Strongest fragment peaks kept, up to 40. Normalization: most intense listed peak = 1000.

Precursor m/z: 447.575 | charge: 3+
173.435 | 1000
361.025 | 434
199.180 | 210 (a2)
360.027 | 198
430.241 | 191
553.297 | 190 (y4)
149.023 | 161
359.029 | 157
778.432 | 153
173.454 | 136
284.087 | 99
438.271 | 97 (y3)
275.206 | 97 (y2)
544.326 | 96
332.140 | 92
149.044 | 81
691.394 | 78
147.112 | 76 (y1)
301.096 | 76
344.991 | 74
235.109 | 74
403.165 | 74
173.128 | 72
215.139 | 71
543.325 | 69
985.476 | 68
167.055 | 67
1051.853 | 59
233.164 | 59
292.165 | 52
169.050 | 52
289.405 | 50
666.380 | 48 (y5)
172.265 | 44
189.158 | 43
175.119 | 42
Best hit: LLEGDFIDYKK
How sure: very high, 99%
Calculated mass: 1339.7024 Da
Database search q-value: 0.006
Protein match: Beta sliding clamp (dnaN, Q18C88)
Taxon: Clostridioides difficile
Measured neutral mass: 1339.703 Da

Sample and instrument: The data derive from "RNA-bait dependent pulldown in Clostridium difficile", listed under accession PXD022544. Species of origin: Clostridioides difficile 630. Bait RNAs coupled to adaptor-biotin streptavidin Dynabeads M-270; lysate applied, washed, eluted with LDS sample buffer; LC-MS/MS on Orbitrap Fusion. Sample details: strain: 630; material: cell lysate; extract: RNA-bait pull-down eluate (streptavidin beads). Proteins were subjected to digestion with trypsin. Mass spectrometer: Orbitrap Fusion. Fragmentation method: HCD.